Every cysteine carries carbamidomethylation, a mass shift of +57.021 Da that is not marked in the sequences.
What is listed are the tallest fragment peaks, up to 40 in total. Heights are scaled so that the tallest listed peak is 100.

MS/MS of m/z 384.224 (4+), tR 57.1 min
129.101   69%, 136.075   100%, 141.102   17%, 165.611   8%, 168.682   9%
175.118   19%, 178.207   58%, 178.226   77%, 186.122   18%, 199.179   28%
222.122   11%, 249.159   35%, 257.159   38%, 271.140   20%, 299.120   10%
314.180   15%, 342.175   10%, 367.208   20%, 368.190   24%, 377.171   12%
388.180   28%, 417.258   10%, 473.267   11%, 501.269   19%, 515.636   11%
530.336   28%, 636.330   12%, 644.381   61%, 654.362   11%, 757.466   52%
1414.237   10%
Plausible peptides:
- KSDGIYIINLK(gg)R (very high)
Mods: a diglycine remnant of ubiquitin on K11 | Elemental formula: C68H116N20O20 | Matched intensity: 45% | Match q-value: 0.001 | Neutral mass: 1532.867 Da | Residues the ladder does not order: K1-G4, Y6-I7
Interpreted peaks:
136.075 Imm-Y
175.118 y1
257.159 y3-NH3^2+
314.180 y4-NH3^2+
388.180 b4
417.258 y2
473.267 a5
501.269 b5
530.336 y3
644.381 y4
757.466 y5

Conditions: Sample species: Homo sapiens. Experimental condition: strain: HEK293T; material: cells; extract: K-ε-GG ubiquitin remnant peptide enrichment. Protease: trypsin. The peptide ions were fragmented by HCD; the mass spectrometer was Orbitrap Fusion Lumos.